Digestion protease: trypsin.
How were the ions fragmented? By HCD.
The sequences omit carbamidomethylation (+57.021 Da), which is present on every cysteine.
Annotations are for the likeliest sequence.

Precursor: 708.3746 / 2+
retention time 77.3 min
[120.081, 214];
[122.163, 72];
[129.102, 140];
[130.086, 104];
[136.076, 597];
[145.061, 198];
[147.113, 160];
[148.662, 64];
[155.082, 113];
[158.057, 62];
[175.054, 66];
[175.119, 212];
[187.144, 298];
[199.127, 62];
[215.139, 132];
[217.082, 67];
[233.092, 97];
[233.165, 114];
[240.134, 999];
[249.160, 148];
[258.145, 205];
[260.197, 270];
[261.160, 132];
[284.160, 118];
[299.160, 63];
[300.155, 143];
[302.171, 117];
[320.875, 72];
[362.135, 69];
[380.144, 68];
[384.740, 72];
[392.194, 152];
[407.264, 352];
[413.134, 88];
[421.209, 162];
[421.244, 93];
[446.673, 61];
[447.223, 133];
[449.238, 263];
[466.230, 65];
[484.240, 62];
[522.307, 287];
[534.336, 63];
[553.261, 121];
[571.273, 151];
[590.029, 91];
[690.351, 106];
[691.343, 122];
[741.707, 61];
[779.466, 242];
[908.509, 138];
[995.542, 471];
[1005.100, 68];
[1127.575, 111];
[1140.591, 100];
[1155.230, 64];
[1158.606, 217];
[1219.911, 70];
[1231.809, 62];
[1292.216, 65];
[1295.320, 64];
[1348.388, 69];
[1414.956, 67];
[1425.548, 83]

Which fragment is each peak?
147.113 -> y1 +K | 260.197 -> y2 +I | 407.264 -> y3 +F | 779.466 -> y7 | 908.509 -> y8 +E | 995.542 -> y9 +S | 1158.606 -> y10 +Y | 145.061 -> b1 +(carb)-T | 258.145 -> b2 +L | 421.209 -> b3 +Y | 129.102 -> y1-H2O | 130.086 -> y1-NH3 | 1140.591 -> y10-H2O | 240.134 -> b2-H2O | 217.082 -> internal SE | 233.165 -> internal LF-CO | 261.160 -> internal LF | 284.160 -> internal TSL-H2O | 302.171 -> internal TSL | 362.135 -> internal YSE-H2O | 380.144 -> internal YSE | 449.238 -> internal TSLF | 120.081 -> imm F | 136.076 -> imm Y

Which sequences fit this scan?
{"(carb)-TLYSEATSLFIK": 0.99}

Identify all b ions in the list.
b1, b2 and b3.